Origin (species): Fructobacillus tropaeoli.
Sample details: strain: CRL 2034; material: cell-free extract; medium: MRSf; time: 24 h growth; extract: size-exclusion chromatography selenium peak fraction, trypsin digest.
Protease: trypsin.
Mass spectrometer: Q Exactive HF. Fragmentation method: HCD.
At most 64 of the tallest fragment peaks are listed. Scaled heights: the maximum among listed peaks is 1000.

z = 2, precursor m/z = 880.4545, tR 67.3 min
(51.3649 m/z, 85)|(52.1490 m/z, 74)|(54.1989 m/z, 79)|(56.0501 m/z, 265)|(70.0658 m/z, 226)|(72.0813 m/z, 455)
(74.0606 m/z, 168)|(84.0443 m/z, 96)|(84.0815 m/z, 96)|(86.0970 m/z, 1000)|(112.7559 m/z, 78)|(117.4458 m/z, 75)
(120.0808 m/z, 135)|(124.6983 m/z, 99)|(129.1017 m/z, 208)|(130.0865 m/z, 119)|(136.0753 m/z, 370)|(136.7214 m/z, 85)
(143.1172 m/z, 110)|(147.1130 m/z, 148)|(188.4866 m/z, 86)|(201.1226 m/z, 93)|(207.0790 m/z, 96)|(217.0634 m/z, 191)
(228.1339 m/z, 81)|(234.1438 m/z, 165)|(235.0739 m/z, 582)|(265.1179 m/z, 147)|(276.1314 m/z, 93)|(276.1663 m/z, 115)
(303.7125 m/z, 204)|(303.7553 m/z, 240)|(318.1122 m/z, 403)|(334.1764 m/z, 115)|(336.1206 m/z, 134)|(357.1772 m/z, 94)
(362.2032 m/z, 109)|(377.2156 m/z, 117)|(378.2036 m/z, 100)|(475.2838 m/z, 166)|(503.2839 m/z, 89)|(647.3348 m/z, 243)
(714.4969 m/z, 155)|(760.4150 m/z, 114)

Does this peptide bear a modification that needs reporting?
Yes, it has oxidation on M1.

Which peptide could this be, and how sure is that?
* M(ox)STYLLGFALGDLQSK 99%

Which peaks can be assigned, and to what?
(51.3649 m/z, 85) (?)|(52.1490 m/z, 74) (?)|(54.1989 m/z, 79) (?)|(56.0501 m/z, 265) (?)|(70.0658 m/z, 226) (?)|(72.0813 m/z, 455) (?)
(74.0606 m/z, 168) (immonium T)|(84.0443 m/z, 96) (immonium Q-NH3)|(84.0815 m/z, 96) (immonium K-NH3)|(86.0970 m/z, 1000) (immonium L/I)|(112.7559 m/z, 78) (?)|(117.4458 m/z, 75) (?)
(120.0808 m/z, 135) (immonium F)|(124.6983 m/z, 99) (?)|(129.1017 m/z, 208) (y1-H2O)|(130.0865 m/z, 119) (y1-NH3)|(136.0753 m/z, 370) (immonium Y)|(136.7214 m/z, 85) (?)
(143.1172 m/z, 110) (?)|(147.1130 m/z, 148) (y1)|(188.4866 m/z, 86) (?)|(201.1226 m/z, 93) (?)|(207.0790 m/z, 96) (a2)|(217.0634 m/z, 191) (b2-H2O)
(228.1339 m/z, 81) (?)|(234.1438 m/z, 165) (y2)|(235.0739 m/z, 582) (b2)|(265.1179 m/z, 147) (int TY)|(276.1314 m/z, 93) (int GFA)|(276.1663 m/z, 115) (?)
(303.7125 m/z, 204) (?)|(303.7553 m/z, 240) (?)|(318.1122 m/z, 403) (b3-H2O)|(334.1764 m/z, 115) (?)|(336.1206 m/z, 134) (b3)|(357.1772 m/z, 94) (int DLQ)
(362.2032 m/z, 109) (y3)|(377.2156 m/z, 117) (?)|(378.2036 m/z, 100) (int TYL)|(475.2838 m/z, 166) (y4)|(503.2839 m/z, 89) (?)|(647.3348 m/z, 243) (y6)
(714.4969 m/z, 155) (?)|(760.4150 m/z, 114) (y7)